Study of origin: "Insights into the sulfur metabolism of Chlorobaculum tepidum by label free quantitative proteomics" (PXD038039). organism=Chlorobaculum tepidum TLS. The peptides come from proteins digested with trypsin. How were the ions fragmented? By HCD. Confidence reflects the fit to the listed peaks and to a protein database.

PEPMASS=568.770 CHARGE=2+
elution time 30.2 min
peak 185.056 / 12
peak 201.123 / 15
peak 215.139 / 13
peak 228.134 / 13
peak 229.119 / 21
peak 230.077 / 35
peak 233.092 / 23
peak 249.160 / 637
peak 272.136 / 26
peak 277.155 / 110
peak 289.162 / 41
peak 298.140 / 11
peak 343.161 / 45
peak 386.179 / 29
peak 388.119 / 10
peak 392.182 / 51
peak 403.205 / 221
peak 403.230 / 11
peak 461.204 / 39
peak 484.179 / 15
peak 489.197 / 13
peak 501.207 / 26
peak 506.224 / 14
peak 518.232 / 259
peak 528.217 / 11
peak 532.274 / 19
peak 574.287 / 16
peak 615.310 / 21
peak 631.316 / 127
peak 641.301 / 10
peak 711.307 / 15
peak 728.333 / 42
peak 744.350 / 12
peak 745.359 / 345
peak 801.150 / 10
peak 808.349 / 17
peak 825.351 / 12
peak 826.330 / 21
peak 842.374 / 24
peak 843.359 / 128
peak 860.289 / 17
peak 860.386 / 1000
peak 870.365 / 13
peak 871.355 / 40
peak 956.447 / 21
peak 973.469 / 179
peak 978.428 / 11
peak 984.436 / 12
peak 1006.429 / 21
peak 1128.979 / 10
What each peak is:
289.162,y2
403.205,y3
518.232,y4
631.316,y5
745.359,y6
860.386,y7
973.469,y8
277.155,b2
392.182,b3
506.224,b4
272.136,y2-NH3
386.179,y3-NH3
501.207,y4-NH3
728.333,y6-NH3
842.374,y7-H2O
843.359,y7-NH3
956.447,y8-NH3
489.197,b4-NH3
249.160,a2
201.123,internal LD-CO
228.134,internal NL
229.119,internal LD
230.077,internal DN
343.161,internal LDN
Possible identities: {"YLDNLDNNR": "99%"}
Formula: C47H73N15O18
Explained intensity: 89%
Backbone bonds with an ion: 7 of 8
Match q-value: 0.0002
Species: Chlorobaculum tepidum
Observed mass: 1135.525 Da
Order not fixed by the main ion series: N8-R9